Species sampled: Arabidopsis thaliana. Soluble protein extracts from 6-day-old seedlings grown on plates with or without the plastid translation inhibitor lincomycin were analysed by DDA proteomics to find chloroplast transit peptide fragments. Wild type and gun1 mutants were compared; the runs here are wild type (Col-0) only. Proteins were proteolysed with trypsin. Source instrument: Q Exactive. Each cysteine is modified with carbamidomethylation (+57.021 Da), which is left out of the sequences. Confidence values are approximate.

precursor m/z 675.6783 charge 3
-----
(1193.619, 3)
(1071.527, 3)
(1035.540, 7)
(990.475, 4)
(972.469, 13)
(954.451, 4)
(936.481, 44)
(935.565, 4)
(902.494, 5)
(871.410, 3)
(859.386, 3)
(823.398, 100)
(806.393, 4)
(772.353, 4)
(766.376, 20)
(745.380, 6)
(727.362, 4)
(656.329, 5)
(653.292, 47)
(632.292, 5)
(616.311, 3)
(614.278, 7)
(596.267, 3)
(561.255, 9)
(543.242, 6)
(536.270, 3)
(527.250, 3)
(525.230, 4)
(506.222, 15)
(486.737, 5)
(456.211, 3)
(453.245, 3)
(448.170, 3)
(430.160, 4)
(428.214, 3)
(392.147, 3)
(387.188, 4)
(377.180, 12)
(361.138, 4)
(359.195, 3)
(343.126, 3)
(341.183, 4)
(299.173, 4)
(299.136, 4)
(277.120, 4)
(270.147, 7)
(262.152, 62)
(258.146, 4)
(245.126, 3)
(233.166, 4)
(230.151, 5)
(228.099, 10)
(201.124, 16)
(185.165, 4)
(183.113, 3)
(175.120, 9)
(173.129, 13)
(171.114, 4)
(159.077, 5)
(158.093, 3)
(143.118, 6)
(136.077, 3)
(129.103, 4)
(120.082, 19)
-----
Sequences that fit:
- LSSASDIASGTVLGLFEDSR [99%]
Modifications: none; Elemental formula: C86H141N23O33; Precursor error: +3.4 ppm; Cleavages seen: 14 of 19; Precursor neutral mass: 2024.013 Da; Residues whose order the peaks leave open: L1-S2, S3-A4, S5-D6, I7-A8, G10-T11
Identified fragments: {"y7": 823.398, "y2": 262.152, "y5": 653.292, "y8": 936.481, "y6": 766.376, "imm. F": 120.082, "b2": 201.124, "y4": 506.222, "b11-H2O": 972.469, "a2": 173.129, "y3": 377.180, "y1": 175.120, "b6": 561.255, "b3-H2O": 270.147, "b8": 745.380, "int(LG-CO)": 143.118, "b6-H2O": 543.242, "b7-H2O": 656.329, "int(SA)": 159.077, "int(GTV)": 258.146, "int(LG)": 171.114, "int(ASDI)": 387.188, "int(FE)": 277.120, "b11": 990.475, "b4-H2O": 341.183, "int(SASD)": 361.138, "b8-H2O": 727.362, "b10-H2O": 871.410, "b5-H2O": 428.214, "y1-NH3": 158.093, "b12-H2O": 1071.527, "int(FED)": 392.147, "y11": 1193.619, "b2-H2O": 183.113, "y2-NH3": 245.126, "b4": 359.195}